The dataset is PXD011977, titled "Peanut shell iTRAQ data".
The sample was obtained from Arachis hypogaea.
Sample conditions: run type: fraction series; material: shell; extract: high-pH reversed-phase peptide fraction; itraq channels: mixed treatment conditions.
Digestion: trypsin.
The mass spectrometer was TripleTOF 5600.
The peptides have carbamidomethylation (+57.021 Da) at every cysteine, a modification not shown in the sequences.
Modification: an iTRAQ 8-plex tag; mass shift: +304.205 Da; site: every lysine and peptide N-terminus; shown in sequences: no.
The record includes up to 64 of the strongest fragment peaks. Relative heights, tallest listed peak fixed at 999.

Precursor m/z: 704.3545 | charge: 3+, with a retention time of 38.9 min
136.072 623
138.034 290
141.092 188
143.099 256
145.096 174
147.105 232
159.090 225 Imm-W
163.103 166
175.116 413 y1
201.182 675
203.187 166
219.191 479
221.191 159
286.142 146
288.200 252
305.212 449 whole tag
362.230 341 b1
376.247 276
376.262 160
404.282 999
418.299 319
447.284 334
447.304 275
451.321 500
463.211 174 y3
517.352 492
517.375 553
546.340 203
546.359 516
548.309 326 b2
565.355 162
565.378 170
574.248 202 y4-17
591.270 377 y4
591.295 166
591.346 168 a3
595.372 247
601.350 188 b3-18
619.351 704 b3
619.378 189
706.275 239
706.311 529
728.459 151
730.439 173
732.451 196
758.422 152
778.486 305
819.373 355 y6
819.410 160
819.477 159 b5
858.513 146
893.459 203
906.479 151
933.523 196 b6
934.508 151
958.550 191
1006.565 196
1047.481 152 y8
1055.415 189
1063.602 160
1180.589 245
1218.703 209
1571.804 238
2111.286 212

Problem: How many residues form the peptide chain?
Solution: 15 residues long.

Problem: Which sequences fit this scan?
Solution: GWALSNMDLIDQCQR
Confidence: secure

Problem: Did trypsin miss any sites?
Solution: Zero missed sites.

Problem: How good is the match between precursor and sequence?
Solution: Expected m/z 704.3487; deviation +8.2 ppm.

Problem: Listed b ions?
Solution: b1, b2, b3, b5 and b6.